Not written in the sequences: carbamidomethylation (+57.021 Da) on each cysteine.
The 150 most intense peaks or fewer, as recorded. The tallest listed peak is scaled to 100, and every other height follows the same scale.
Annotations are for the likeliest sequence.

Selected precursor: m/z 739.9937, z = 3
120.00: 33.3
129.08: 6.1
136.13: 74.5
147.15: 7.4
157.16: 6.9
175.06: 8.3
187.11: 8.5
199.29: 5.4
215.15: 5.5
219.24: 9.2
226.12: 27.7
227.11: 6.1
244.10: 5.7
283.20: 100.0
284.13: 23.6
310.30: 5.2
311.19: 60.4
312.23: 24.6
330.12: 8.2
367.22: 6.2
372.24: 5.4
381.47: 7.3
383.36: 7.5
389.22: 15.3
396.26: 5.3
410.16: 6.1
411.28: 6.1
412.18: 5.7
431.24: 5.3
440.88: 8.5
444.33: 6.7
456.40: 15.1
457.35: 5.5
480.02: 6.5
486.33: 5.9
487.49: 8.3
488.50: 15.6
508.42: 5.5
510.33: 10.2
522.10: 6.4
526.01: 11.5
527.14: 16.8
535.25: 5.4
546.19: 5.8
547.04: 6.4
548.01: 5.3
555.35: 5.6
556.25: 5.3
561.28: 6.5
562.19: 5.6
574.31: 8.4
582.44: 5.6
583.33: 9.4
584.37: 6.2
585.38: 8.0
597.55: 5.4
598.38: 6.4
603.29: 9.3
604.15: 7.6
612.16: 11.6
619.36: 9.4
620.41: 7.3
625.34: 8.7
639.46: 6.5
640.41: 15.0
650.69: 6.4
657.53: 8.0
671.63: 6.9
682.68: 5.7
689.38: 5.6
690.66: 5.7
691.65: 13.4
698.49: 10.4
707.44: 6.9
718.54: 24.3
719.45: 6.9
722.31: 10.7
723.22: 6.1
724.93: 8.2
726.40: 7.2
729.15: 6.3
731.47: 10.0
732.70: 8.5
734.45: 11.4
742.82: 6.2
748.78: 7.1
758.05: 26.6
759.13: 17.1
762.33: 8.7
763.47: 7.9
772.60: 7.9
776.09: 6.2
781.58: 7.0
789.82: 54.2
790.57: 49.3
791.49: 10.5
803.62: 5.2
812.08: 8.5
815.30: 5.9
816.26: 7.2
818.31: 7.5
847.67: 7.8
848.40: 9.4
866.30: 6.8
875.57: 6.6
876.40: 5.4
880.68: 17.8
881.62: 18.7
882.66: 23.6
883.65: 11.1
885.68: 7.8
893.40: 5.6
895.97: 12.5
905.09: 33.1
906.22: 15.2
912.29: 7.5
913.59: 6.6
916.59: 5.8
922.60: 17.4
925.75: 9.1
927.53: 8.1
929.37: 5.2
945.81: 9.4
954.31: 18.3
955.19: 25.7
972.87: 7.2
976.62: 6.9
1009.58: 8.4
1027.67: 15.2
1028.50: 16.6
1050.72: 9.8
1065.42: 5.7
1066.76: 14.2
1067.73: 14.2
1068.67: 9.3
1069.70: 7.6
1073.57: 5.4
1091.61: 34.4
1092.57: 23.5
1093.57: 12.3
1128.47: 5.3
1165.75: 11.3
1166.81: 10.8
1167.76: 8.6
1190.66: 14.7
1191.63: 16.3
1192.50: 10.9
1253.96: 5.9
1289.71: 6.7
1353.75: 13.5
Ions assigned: 147.15: y1; 510.33: y4; 625.34: y5; 762.33: y6; 875.57: y7; 976.62: y8; 1091.61: y9; 1190.66: y10; 1353.75: y11; 789.82: y13(2+); 527.14: y13(3+); 905.09: y15(2+); 311.19: b2; 410.16: b3; 640.41: b5; 1028.50: b8; 848.40: b7-17; 283.20: a2; 120.00: immonium F; 136.13: immonium Y; 1092.57: y9 13C
Ranking:
- YFVDDPQYVN(deam)TLHDSM(ox)EK [99%]
Molecular formula: C98H140N22O35S
Calculated monoisotopic mass: 2216.9572 Da
Precursor mass error: +0.9 ppm
Matched intensity: 31%
Bonds covered: 12 of 17
Protein match: NADH-ubiquinone reductase complex 1 MLRQ subunit (TGME49_306670, A0A125YY21)
Taxon: Toxoplasma gondii
Residues whose order the peaks leave open: Y1-F2, P6-Q7, S15-E17

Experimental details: The sample was sourced from Toxoplasma gondii. Cryo-EM structures of the Toxoplasma gondii conoid complexes were determined and conoid proteins identified. Proteomics of isolated conoid preparations (gel-separated, pooled sections) supported protein identification; a single run is deposited. Isolated conoid preparation run on 12% Bis-Tris SDS-PAGE, lanes cut into three sections and pooled, in-gel trypsin digestion; 2 h gradient on C18 CSH nanocolumn, Orbitrap Eclipse OT-IT-HCD. enzyme=trypsin. Analysis was carried out on Orbitrap Eclipse. MS2 resolution: low (0.5 m/z tolerance).